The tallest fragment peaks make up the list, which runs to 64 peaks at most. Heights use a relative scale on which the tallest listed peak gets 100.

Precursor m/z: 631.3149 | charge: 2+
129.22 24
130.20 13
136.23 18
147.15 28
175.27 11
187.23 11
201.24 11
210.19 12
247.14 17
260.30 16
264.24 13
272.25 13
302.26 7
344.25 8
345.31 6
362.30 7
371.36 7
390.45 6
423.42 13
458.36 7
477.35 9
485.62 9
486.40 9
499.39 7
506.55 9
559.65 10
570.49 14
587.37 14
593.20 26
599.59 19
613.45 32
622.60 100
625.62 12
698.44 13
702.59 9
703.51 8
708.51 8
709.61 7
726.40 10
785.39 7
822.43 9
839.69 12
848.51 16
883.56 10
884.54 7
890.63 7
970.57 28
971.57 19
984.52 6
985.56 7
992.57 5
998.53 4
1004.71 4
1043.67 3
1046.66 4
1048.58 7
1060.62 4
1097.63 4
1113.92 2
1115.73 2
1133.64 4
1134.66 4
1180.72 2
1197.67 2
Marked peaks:
m/z 147.15: y1 +K
m/z 260.30: y2 +L
m/z 423.42: y3 +Y
m/z 570.49: y4 +F
m/z 698.44: y5 +Q
m/z 883.56: y7 +GQ
m/z 970.57: y8 +S
m/z 1133.64: y9 +Y
m/z 839.69: b7
m/z 129.22: y1-H2O
m/z 362.30: b3-NH3
m/z 822.43: b7-NH3
m/z 984.52: b8-H2O
m/z 985.56: b8-NH3
m/z 1097.63: b9-H2O
m/z 264.24: a2
m/z 622.60: parent-H2O++
m/z 136.23: imm Y
m/z 884.54: y7 iso1
m/z 971.57: y8 iso1
Best hit: QYSGQQFYLK (99%)
Modified residues: none
Formula: C59H84N14O17
Theoretical neutral mass: 1260.6139 Da
Precursor error: +1.1 ppm
Intensity explained: 47%
Cleavages seen: 8 of 9
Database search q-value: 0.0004
Precursor neutral mass: 1260.615 Da

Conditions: The biological material was derived from Arabidopsis thaliana. Conditions of this sample: material: seedlings; time: 10 days old. Digestion was done with trypsin. The measurements were made on Orbitrap Fusion. Fragment masses are of low resolution, good to about 0.5 m/z.